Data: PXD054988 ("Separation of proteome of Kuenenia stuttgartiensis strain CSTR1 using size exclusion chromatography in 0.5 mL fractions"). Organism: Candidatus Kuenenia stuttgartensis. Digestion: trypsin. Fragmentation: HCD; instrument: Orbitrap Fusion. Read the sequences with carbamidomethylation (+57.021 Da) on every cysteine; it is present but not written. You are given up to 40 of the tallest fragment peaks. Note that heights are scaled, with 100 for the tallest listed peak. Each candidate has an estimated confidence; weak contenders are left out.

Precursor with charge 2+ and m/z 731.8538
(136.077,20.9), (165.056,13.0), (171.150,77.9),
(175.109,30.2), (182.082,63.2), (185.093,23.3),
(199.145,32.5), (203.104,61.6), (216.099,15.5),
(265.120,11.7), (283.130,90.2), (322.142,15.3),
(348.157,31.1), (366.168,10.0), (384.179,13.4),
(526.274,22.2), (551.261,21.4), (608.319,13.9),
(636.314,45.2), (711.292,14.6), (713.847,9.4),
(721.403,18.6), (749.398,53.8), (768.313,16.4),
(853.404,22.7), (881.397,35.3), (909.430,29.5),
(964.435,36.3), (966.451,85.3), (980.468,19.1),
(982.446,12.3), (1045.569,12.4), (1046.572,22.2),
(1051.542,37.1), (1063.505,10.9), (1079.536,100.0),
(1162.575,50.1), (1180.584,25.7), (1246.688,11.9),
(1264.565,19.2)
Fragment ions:
mz,ion
182.08,y(1) +Y
283.13,y(2) +T
384.18,y(3) +T
1264.57,y(11)
199.15,b(2) +VV
636.31,b(6)
749.40,b(7) +I
909.43,b(8) +C
966.45,b(9) +G
1079.54,b(10) +I
1180.58,b(11) +T
265.12,y(2)-H2O
366.17,y(3)-H2O
1162.58,b(11)-H2O
171.15,a(2)
608.32,a(6)
721.40,a(7)
1051.54,a(10)
175.11,internal-TT-CO
185.09,internal-TT-H2O
203.10,internal-TT
136.08,Y immonium
Assignment: VVGENHICGITTY
Posterior probability: 0.99
Calculated monoisotopic mass: 1461.6922 Da
Precursor error: +0.6 ppm
Explained intensity: 73%
Bond coverage: 8 of 12
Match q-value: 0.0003
Neutral mass: 1461.693 Da
Order taken from the database: G3-H6